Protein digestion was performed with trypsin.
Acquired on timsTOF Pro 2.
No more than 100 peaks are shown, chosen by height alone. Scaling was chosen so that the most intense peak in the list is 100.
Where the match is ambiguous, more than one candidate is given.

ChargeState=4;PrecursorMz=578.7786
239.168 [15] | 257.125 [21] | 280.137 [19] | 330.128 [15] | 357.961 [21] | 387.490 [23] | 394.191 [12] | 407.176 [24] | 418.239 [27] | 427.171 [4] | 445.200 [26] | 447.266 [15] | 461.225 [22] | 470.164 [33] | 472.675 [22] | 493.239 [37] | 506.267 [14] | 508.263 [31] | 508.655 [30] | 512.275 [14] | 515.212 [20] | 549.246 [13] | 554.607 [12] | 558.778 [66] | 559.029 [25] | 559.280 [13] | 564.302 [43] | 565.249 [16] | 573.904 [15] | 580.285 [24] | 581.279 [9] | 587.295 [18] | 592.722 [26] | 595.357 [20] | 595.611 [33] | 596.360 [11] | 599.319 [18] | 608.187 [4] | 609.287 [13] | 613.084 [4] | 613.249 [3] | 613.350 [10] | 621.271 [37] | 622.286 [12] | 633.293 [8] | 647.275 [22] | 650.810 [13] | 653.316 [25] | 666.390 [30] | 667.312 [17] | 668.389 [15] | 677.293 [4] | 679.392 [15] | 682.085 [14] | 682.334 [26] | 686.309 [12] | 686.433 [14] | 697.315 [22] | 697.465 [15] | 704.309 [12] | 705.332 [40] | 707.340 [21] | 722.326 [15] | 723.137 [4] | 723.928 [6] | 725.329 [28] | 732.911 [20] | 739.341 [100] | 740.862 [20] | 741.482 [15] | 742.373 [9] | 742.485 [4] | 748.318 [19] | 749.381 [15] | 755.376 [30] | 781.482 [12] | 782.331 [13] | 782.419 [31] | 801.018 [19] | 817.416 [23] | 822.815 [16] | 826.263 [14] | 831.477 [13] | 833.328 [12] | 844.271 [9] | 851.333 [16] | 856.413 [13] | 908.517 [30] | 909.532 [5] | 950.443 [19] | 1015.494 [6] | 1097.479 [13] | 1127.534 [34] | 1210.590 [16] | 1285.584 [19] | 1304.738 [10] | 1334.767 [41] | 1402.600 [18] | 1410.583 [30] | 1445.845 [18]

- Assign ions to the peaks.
  418.239 y3, 856.413 y6, 558.778 y8++, 739.341 y11++, 493.239 y11+++, 506.267 b4, 722.326 b6, 950.443 b8, 1097.479 b9, 549.246 b9++, 587.295 y4-NH3, 599.319 y9-H2O++, 704.309 b6-H2O, 817.416 b7-H2O, 559.280 y8++ isotope

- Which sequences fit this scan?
  1. KYDVDTLDM[+15.9949]VFLDHWKDR: 0.99

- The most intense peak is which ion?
  Peak at m/z 739.341, assigned y11++: the last 11 residues (DMVFLDHWKDR), charge 2+.

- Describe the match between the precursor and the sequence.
  m/z calculated: 578.7809. Resulting error: -3.9 ppm.